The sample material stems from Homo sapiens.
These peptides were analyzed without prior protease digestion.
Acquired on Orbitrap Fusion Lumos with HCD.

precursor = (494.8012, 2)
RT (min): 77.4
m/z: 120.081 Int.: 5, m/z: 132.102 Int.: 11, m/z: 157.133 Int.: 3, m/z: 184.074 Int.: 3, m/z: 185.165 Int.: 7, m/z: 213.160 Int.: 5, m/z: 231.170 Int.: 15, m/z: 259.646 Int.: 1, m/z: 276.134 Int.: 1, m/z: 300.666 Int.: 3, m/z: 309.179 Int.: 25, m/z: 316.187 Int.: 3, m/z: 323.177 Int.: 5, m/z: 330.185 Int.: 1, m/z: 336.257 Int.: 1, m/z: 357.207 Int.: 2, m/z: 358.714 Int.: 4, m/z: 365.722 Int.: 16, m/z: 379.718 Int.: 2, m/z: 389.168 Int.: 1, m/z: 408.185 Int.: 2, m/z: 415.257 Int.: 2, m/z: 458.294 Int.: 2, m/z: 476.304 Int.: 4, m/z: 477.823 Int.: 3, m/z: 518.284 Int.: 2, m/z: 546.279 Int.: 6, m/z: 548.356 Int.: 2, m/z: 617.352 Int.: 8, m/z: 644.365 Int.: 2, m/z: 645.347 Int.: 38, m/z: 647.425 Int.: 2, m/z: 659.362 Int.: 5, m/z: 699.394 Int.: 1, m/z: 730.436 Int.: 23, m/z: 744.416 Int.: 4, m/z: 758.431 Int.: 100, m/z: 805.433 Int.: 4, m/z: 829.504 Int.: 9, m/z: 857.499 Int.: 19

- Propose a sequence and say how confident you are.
  GARNFVLVL, very high, 99%

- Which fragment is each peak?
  [(120.081, "immonium F"), (132.102, "y1"), (213.160, "y2-H2O"), (231.170, "y2"), (323.177, "b6++"), (379.718, "b7++"), (518.284, "a5"), (546.279, "b5"), (617.352, "a6"), (645.347, "b6"), (730.436, "a7"), (758.431, "b7"), (829.504, "a8"), (857.499, "b8")]

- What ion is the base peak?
  The peak at m/z 758.431 belongs to b7, i.e. the first 7 residues (GARNFVL), charge 1+.